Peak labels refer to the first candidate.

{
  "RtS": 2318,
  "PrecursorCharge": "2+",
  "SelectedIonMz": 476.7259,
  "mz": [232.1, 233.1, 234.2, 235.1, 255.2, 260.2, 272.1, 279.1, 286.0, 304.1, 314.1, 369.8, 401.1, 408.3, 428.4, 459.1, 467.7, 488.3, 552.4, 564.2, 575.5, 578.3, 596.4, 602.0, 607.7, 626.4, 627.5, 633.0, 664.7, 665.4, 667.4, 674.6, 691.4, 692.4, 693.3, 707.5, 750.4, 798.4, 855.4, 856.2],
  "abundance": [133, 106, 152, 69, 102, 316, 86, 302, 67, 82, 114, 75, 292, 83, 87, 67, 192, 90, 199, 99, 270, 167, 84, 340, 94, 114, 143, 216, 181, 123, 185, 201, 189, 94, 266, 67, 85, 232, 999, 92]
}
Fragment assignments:
| m/z | ion |
|---|---|
| 260.2 | y2 |
| 552.4 | y4 |
| 667.4 | y5 |
| 798.4 | y6 |
| 855.4 | y7 |
| 428.4 | y7++ |
| 286.0 | b3 |
| 401.1 | b4 |
| 564.2 | b5 |
| 693.3 | b6 |
| 467.7 | p-H2O++ |
| 856.2 | y7 isotope |
Assignment: PGMDYELK, probability 0.99
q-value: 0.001
Source protein: Probable E3 ubiquitin-protein ligase IRF2BPL (Irf2bpl, Q8K3X4)
Position in protein: 390-397
Precursor neutral mass: 951.437 Da

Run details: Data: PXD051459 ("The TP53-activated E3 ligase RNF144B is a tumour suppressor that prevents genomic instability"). The biological source of the sample is Mus musculus. Experimental condition: material: oncogene-expressing (E1A, HRas G12V) mouse embryonic fibroblasts; genotype: control shRNA (Renilla); medium: DMEM with 10% FBS. Digestion was done with trypsin. Peptides were fragmented with HCD and the spectra were recorded on Orbitrap Eclipse. Fragment masses are of low resolution, good to about 0.5 m/z.